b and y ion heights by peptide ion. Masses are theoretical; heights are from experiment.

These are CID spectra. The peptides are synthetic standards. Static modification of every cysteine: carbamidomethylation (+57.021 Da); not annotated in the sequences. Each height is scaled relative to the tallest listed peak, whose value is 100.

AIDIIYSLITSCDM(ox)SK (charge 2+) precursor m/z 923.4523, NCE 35
300.155 3 b3+
381.180 6 y3+
413.239 10 b4+
479.204 1 y8++
496.207 29 y4+
526.324 10 b5+
579.263 1 y10++
656.238 69 y5+
689.387 12 b6+
717.336 3 y12++
743.270 93 y6+
773.878 4 y13++
776.419 17 b7+
844.318 100 y7+
889.503 34 b8+
957.402 58 y8+
1002.587 47 b9+
1070.486 21 y9+
1103.635 50 b10+
1157.518 36 y10+
1190.667 12 b11+
1320.581 38 y11+
1350.697 7 b12+
1433.665 10 y12+
1465.724 6 b13+
1546.749 1 y13+
1612.760 10 b14+
1661.776 1 y14+
1699.792 3 b15+

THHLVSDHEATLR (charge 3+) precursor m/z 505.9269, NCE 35
175.119 1 y1+
195.129 5 y3++
230.648 1 y4++
239.114 17 b2+
288.203 1 y2+
294.666 1 b5++
338.182 1 b6++
363.698 9 y6++
376.173 3 b3+
389.251 1 y3+
395.696 1 b7++
421.212 1 y7++
460.288 9 y4+
464.225 3 b8++
464.728 7 y8++
489.257 2 b4+
514.262 2 y9++
528.747 3 b9++
564.265 1 b10++
570.804 11 y10++
588.325 2 b5+
589.330 8 y5+
614.789 1 b11++
639.333 100 y11++
671.331 1 b12++
675.357 1 b6+
707.863 1 y12++
726.389 3 y6+
790.384 3 b7+
841.416 1 y7+
927.443 1 b8+
928.448 3 y8+
1027.517 6 y9+
1140.601 1 y10+
1228.571 1 b11+

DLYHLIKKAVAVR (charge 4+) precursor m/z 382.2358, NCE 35
137.597 1 y2++
173.116 1 y3++
175.119 1 y1+
215.147 1 y6+++
222.650 1 y4++
229.118 2 b2+
258.169 1 y5++
265.124 1 b4++
274.187 2 y2+
295.173 1 b7+++
295.540 1 y8+++
322.216 2 y6++
333.234 2 y9+++
345.224 5 y3+
361.550 1 b9+++
386.264 1 y7++
392.182 2 b3+
394.573 1 b10+++
418.252 1 b11+++
433.275 100 y11+++
442.255 4 b7++
442.806 4 y8++
444.293 1 y4+
451.275 1 b12+++
470.970 18 y12+++
499.348 4 y9++
506.303 1 b8++
515.330 4 y5+
529.241 1 b4+
541.821 1 b9++
567.877 1 y10++
591.356 1 b10++
642.325 1 b5+
643.425 1 y6+
649.409 1 y11++
676.408 1 b12++
755.409 1 b6+
771.520 1 y7+
883.504 1 b7+
884.604 1 y8+

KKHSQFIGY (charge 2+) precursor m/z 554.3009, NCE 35
182.081 9 y1+
239.103 14 y2+
241.148 1 b4++
257.197 18 b2+
305.177 1 b5++
352.187 7 y3+
378.711 3 b6++
394.256 8 b3+
426.206 28 y7++
435.253 100 b7++
463.764 54 b8++
481.288 5 b4+
490.253 6 y8++
499.255 7 y4+
609.347 11 b5+
627.314 3 y5+
714.346 5 y6+
756.415 11 b6+
851.405 31 y7+
869.499 18 b7+
926.521 9 b8+
979.500 5 y8+

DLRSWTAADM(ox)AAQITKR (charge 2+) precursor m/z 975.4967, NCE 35
303.214 1 y2+
385.219 2 b3+
404.262 1 y3+
451.230 1 b8++
472.251 1 b4+
517.346 1 y4+
525.274 1 y9++
582.261 1 b10++
645.404 1 y5+
646.835 1 y12++
653.298 1 b12++
658.331 1 b5+
716.441 1 y6+
717.328 1 b13++
759.378 1 b6+
787.478 2 y7+
824.393 1 b15++
830.416 1 b7+
861.441 3 y15++
888.441 9 b16++
901.453 10 b8+
917.983 100 y16++
934.514 49 y8+
1016.480 38 b9+
1049.541 2 y9+
1120.578 1 y10+
1163.515 1 b10+
1191.615 1 y11+
1234.552 1 b11+
1292.663 1 y12+
1305.589 1 b12+
1433.648 1 b13+
1478.742 1 y13+
1546.732 1 b14+
1565.774 2 y14+
1647.780 1 b15+
1775.875 8 b16+

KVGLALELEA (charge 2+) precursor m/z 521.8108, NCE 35
219.098 9 y2+
228.171 2 b2+
235.160 1 b5++
285.192 1 b3+
332.182 10 y3+
356.224 2 b7++
398.276 27 b4+
412.766 6 b8++
461.224 17 y4+
469.313 16 b5+
477.287 100 b9++
574.308 8 y5+
582.397 34 b6+
645.345 11 y6+
711.440 32 b7+
758.429 1 y7+
815.451 5 y8+
824.524 51 b8+
914.519 1 y9+
953.567 20 b9+